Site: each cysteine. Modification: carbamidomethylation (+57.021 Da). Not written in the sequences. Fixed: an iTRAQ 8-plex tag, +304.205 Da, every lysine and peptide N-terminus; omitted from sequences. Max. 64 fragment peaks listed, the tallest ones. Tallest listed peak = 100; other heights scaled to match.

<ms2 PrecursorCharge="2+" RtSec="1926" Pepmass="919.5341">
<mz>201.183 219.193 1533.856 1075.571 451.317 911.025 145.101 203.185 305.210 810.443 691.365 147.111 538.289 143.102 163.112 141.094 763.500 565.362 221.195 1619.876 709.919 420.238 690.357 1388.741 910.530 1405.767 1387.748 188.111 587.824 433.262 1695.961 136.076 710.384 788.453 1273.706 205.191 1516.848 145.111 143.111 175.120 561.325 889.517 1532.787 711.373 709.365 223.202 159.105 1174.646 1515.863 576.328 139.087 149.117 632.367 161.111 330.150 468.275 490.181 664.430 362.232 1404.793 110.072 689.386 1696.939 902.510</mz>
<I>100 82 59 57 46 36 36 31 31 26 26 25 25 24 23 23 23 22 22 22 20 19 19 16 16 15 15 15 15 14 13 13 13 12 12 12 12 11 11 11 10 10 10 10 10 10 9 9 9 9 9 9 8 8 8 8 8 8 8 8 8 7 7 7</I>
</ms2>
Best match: DRDVVADVVNK (99%)
Molecular formula: C65[13C]14H136N22[15N]2O25; Monoisotopic mass: 1837.0519 Da; Precursor mass error: +1.0 ppm; Matched intensity: 30%; Bond coverage: 6 of 10; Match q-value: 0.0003; Species: Penaeus vannamei; Observed mass: 1837.054 Da; Order not fixed by the main ion series: R2-D3, V4-D7
Peaks accounted for:
451.317: y_1
565.362: y_2
664.430: y_3
763.500: y_4
709.919: y_10²⁺
420.238: b_1
691.365: b_3
1075.571: b_7
538.289: b_7²⁺
1174.646: b_8
587.824: b_8²⁺
1273.706: b_9
1387.748: b_10
910.530: precursor-H2O²⁺
911.025: precursor-NH3²⁺
1388.741: b_10 M+1

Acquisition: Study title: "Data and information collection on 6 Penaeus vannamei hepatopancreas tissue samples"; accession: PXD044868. This one is from Penaeus vannamei. The sample: material: hepatopancreas; treatment: white spot syndrome virus infection; time: 12 h post infection. Digestion enzyme: trypsin. Tandem mass spectra were obtained on Q Exactive HF.